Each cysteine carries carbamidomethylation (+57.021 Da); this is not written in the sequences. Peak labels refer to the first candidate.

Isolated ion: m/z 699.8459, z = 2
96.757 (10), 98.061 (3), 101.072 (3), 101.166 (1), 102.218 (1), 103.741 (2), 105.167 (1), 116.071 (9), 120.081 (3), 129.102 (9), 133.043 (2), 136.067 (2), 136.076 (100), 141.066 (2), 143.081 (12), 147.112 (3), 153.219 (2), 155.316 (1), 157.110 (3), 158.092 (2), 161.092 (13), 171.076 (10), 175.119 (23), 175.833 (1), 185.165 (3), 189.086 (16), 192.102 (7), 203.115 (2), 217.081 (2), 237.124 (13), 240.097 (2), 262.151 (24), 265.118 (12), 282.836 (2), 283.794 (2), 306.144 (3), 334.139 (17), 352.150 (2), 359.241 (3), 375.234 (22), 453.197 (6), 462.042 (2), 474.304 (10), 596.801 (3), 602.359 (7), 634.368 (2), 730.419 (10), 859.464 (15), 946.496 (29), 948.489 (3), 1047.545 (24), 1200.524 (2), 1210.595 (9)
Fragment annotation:
* 136.076 = Imm-Y
* 946.496 = y8
* 262.151 = y2
* 1047.545 = y9
* 175.119 = y1
* 375.234 = y3
* 334.139 = b3-H2O
* 189.086 = b2
* 859.464 = y7
* 237.124 = internal TY-CO
* 161.092 = a2
* 265.118 = internal TY
* 730.419 = y6
* 171.076 = b2-H2O
* 474.304 = y4
* 1210.595 = y10
* 602.359 = y5
* 453.197 = b4
* 101.072 = Imm-Q
* 157.110 = y1-H2O
* 596.801 = y10-H2O(2+)
* 217.081 = internal SE
* 158.092 = y1-NH3
* 352.150 = b3
Sequence: STYTSEQQVLSR
Assignment confidence: very strong, 99%
PTMs: none; Chemical formula: C58H95N17O23; Error: -1.0 ppm; Share of listed intensity explained: 79%; Cleavages seen: 10 of 11; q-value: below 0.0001

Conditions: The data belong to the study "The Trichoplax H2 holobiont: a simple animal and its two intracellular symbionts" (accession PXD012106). Sample species: Trichoplax sp. H2. Sample conditions: material: whole animals. For digestion, trypsin was used. The instrument was Q Exactive, and the fragmentation method was HCD.